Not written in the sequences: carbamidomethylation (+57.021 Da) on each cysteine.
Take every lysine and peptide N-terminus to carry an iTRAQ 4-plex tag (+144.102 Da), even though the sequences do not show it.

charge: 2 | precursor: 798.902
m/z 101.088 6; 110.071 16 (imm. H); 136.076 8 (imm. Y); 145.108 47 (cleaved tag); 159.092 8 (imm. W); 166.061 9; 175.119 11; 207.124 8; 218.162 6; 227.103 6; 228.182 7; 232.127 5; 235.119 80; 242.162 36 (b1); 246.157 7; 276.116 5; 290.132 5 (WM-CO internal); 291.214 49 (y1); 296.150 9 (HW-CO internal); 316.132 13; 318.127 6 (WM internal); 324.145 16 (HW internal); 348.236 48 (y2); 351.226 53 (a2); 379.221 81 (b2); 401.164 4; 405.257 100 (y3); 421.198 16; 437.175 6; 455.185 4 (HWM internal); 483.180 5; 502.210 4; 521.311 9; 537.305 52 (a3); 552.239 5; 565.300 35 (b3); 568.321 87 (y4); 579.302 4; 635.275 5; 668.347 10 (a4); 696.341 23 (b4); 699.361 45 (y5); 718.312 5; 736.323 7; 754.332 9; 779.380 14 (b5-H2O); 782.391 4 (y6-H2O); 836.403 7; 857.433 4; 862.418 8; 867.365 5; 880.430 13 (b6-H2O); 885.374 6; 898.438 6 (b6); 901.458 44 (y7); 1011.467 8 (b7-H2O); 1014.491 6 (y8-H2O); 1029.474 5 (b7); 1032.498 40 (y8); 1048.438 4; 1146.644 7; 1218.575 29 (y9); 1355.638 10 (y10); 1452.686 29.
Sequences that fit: {"PHWMTTMYGGK": "high"}
Chemical formula: C67[13C]6H109N17[15N]2O17S2 | Calculated monoisotopic mass: 1595.7832 Da | Share of listed intensity explained: 75% | Taxon: Mus musculus | Residues whose order the peaks leave open: none

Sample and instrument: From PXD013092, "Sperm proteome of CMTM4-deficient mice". The analysed material came from Mus musculus. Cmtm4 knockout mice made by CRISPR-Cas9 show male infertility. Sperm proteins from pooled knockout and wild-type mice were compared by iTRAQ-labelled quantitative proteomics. Recorded for this sample: material: sperm; itraq mix: Cmtm4 knockout and wild type. Protease: trypsin. MS/MS acquired on Q Exactive.